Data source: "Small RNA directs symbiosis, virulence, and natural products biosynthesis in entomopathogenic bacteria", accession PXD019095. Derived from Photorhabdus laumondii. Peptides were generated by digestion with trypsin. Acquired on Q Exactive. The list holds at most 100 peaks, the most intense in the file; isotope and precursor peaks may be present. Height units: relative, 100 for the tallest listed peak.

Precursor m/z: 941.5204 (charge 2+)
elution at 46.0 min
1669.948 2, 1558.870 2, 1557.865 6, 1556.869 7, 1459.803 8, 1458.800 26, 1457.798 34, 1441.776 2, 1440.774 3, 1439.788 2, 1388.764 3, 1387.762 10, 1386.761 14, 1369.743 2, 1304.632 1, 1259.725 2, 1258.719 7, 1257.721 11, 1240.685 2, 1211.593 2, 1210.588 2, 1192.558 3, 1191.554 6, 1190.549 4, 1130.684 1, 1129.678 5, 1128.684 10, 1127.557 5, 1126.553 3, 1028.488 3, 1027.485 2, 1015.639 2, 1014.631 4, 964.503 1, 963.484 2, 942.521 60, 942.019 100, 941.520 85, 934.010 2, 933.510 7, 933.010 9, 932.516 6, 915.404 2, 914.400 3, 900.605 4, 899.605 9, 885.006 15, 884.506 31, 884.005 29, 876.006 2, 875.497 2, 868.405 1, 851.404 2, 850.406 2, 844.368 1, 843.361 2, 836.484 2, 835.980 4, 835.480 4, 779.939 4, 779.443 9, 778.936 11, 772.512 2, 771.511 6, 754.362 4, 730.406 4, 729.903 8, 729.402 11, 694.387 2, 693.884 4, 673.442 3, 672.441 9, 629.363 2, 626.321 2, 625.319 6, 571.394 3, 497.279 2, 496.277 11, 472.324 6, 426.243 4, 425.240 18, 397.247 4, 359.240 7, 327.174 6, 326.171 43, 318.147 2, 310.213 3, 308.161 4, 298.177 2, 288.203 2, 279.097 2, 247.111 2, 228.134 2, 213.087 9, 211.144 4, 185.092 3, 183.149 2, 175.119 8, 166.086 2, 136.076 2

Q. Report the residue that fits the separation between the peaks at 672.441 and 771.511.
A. A difference of 99.070 is observed; it matches valine (V), residue mass 99.068.

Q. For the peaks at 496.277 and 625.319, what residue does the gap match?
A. They sit 129.042 apart, and that matches glutamate (E) (residue mass 129.043).

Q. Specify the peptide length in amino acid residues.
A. 17 amino acid residues.

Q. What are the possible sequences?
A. DPLVAEENDKVTVIALR
Match confidence: firm
Other possibilities: none

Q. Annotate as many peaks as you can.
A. 942.02 prec++ isotope, 941.52 prec++, 942.52 prec++ 2nd isotope, 326.17 b3, 1457.80 y13, 884.51 y16++ isotope, 884.01 y16++, 1458.80 y13 isotope, 425.24 b4, 885.01 y16++ 2nd isotope, 1386.76 y12, 496.28 b5, 778.94 y14++, 1257.72 y11, 729.40 y13++, 1387.76 y12 isotope, 1128.68 y10, 213.09 b2, 933.01 prec-NH3++, 779.44 y14++ isotope, 672.44 y6, 899.61 y8, 729.90 y13++ isotope, 175.12 y1, 1459.80 y13 2nd isotope, 1258.72 y11 isotope, 1556.87 y14, 933.51 prec-NH3++ isotope, 359.24 y3, 771.51 y7, 932.52 prec-H2O++, 1557.87 y14 isotope, 625.32 b6, 472.32 y4, 327.17 b3 isotope, 1129.68 y10 isotope, 211.14 int. PL, 1014.63 y9, 835.48 y15++, 397.25 a4, 900.61 y8 isotope, 308.16 b3-H2O, 779.94 y14++ 2nd isotope, 693.88 y12++, 426.24 b4 isotope, 730.41 y13++ 2nd isotope, 835.98 y15++ isotope, 754.36 b7, 1440.77 y13-NH3, 185.09 a2, 310.21 int. PLV, 1388.76 y12 2nd isotope, 673.44 y6 isotope, 571.39 y5, 497.28 b5 isotope, 1441.78 y13-NH3 isotope, 1558.87 y14 2nd isotope, 772.51 y7 isotope, 875.50 y16-NH3++, 629.36 y11++, 1015.64 y9 isotope, 1259.73 y11 2nd isotope, 183.15 int. PL-CO, 1210.59 b11, 836.48 y15++ 2nd isotope, 626.32 b6 isotope, 1369.74 y12-NH3, 298.18 a3, 1439.79 y13-H2O, 934.01 prec-NH3++ 2nd isotope, 288.20 y2, 1211.59 b11 isotope, 1240.69 y11-NH3, 694.39 y12++ isotope, 1669.95 y15, 876.01 y16-NH3++ isotope, 868.41 b8, 1130.68 y10 2nd isotope

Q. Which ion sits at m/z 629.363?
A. The annotation at m/z 629.363 is y11++, which stands for the last 11 residues (ENDKVTVIALR), charge 2+.

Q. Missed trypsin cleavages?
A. The missed-cleavage count is 1, with no cut after K10.

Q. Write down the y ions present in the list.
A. y1, y2, y3, y4, y5, y6, y7, y8, y9, y10, y11, y12, y13, y14, y15 and y16.

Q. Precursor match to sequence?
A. Error +2.9 ppm vs. calculated m/z 941.5176.